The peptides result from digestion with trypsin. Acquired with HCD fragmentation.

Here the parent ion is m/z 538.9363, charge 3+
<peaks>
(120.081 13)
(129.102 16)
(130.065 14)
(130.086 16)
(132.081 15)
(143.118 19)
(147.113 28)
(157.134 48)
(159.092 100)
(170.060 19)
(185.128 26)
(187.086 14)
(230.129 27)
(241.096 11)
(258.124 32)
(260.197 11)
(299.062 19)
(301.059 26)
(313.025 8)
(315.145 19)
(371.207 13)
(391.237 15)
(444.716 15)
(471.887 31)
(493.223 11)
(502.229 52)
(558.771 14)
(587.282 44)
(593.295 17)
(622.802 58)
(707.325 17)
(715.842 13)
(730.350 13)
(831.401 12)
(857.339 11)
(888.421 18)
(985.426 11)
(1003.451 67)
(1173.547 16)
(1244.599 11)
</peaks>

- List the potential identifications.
  LAWAGLN(+0.98)GTHSDMLK (prob. 99%)

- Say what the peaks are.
  147.113 y1 | 260.197 y2 | 391.237 y3 | 593.295 y5 | 730.350 y6 | 831.401 y7 | 888.421 y8 | 444.716 y8^2+ | 1003.451 y9 | 502.229 y9^2+ | 558.771 y10^2+ | 1173.547 y11 | 587.282 y11^2+ | 1244.599 y12 | 622.802 y12^2+ | 715.842 y13^2+ | 185.128 b2 | 371.207 b3 | 129.102 y1-H2O | 130.086 y1-NH3 | 493.223 y9-H2O^2+ | 707.325 y13-NH3^2+ | 157.134 a2 | 230.129 internal AW-CO | 258.124 internal AW | 315.145 internal WAG | 159.092 immonium W

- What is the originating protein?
  Mitogen-activated protein kinase kinase kinase 19 (MAP3K19, Q56UN5), residues 1211 to 1225.

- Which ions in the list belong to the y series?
  y1, y2, y3, y5, y6, y7, y8, y9, y10, y11, y12 and y13.

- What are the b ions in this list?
  b2 and b3.

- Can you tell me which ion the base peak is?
  The ion immonium W gives the peak at m/z 159.092; it corresponds to the immonium ion of tryptophan.